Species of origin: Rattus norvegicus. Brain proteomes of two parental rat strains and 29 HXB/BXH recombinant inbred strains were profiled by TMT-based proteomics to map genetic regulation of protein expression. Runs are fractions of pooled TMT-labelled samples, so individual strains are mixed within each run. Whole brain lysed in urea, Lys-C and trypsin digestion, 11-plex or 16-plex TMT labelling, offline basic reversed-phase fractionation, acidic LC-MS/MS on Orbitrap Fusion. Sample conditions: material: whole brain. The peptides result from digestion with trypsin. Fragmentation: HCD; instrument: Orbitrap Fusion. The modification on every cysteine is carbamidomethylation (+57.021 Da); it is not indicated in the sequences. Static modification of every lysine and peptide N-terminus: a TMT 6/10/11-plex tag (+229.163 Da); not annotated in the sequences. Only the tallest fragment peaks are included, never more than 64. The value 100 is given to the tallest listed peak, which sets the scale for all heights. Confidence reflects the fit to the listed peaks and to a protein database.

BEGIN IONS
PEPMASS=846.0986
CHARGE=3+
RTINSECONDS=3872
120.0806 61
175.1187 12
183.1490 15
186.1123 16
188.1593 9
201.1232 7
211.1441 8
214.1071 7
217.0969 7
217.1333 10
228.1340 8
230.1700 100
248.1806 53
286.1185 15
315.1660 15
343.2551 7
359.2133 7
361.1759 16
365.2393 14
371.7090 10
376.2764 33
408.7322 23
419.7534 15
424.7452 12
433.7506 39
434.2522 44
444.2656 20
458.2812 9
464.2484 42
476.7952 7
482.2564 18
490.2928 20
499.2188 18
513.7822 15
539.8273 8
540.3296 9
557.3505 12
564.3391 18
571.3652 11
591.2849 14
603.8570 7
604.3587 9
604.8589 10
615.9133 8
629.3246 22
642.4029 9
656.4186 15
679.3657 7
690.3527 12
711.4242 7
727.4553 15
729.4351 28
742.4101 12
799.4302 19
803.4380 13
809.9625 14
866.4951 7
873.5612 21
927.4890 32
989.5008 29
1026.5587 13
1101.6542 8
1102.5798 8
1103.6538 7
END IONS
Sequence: HDFLGQVFCTLGEIVGSQGSR (99%)
Chemical formula: C108[13C]4H175N30[15N]O34S
Error: -0.1 ppm
Explained intensity: 40%
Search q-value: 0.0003
Annotation: 175.12 y(1), 591.28 y(6), 690.35 y(7), 803.44 y(8), 989.50 y(10), 1102.58 y(11), 482.26 b(2), 629.32 b(3), 315.17 b(3) 2+, 742.41 b(4), 371.71 b(4) 2+, 799.43 b(5), 927.49 b(6), 464.25 b(6) 2+, 1026.56 b(7), 513.78 b(7) 2+, 120.08 immonium F, 230.17 tag ion